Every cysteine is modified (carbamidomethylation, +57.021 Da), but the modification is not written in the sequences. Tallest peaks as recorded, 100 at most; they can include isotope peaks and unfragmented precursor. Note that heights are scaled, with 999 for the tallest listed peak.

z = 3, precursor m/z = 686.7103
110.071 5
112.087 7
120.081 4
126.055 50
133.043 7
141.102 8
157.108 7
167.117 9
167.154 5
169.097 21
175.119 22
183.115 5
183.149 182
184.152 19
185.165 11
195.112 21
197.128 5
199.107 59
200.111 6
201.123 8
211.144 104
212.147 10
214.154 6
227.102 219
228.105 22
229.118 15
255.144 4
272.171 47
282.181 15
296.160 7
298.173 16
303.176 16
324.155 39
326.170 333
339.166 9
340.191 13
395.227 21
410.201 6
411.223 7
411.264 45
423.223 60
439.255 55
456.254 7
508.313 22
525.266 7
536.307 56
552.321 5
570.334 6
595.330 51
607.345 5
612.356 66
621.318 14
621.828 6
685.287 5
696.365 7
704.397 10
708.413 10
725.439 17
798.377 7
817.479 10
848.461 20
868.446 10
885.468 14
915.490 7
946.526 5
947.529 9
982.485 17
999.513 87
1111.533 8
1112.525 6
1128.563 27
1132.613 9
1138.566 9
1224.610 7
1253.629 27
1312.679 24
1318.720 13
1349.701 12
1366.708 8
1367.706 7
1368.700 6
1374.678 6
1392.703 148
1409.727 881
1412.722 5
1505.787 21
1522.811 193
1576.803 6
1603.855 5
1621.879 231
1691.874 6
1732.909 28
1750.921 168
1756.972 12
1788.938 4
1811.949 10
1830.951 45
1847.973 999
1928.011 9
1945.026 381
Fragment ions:
- 175.119: y1 +R
- 272.171: y2 +P
- 612.356: y5 +PSR
- 725.439: y6 +L
- 885.468: y7 +C
- 999.513: y8 +N
- 1128.563: y9 +E
- 621.318: y10++ +L
- 1312.679: y11 +A
- 1409.727: y12 +P
- 1522.811: y13 +I
- 1621.879: y14 +V
- 1750.921: y15 +E
- 1847.973: y16 +P
- 1945.026: y17 +P
- 211.144: b2 +IP
- 536.307: b5 +PEV
- 817.479: b8 +IPA
- 157.108: y1-H2O
- 255.144: y2-NH3
- 595.330: y5-NH3
- 708.413: y6-NH3
- 868.446: y7-NH3
- 982.485: y8-NH3
- 1111.533: y9-NH3
- 1224.610: y10-NH3
- 1392.703: y12-NH3
- 696.365: y12-H2O++
- 1505.787: y13-NH3
- 1603.855: y14-H2O
- 1732.909: y15-H2O
- 1830.951: y16-NH3
- 915.490: y16-H2O++
- 1928.011: y17-NH3
- 183.149: a2
- 508.313: a5
- 141.102: int(PA-CO)
- 167.117: int(PP-CO)
- 169.097: int(PA)
- 195.112: int(PP)
- 199.107: int(PE-CO)
- 201.123: int(EV-CO)
- 227.102: int(PE)
- 229.118: int(EV)
- 282.181: int(IPA)
- 298.173: int(LPS)
- 324.155: int(PPE)
- 326.170: int(PEV)
- 411.223: int(PALE)
- 423.223: int(PPEV)
- 439.255: int(PEVI)
- 525.266: int(PALEN)
- 607.345: int(PEVIPA)
- 112.087: immonium R-NH3
- 133.043: immonium C(cam)
- 184.152: a2 iso1
- 200.111: int(PE-CO) iso1
- 212.147: b2 iso1
- 228.105: int(PE) iso1
Best candidate: IPPEVIPALENCLPSRPR
P(correct): 99%
Modified residues: only the fixed ones
Molecular formula: C91H152N26O26S
Monoisotopic mass: 2057.1092 Da
Precursor error: -0.1 ppm
Bonds covered: 15 of 17
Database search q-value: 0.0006

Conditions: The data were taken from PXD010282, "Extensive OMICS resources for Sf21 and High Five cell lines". The study covers Spodoptera frugiperda and Trichoplusia ni. Recorded for this sample: strain: Sf21; material: cells; extract: tryptic peptides, high pH reversed-phase prefractionated; method: MaxQuant Andromeda peak list, HCD FTMS. Protein cleavage by trypsin. Where isotope peaks gave a fragment's charge, it was converted to its singly charged m/z.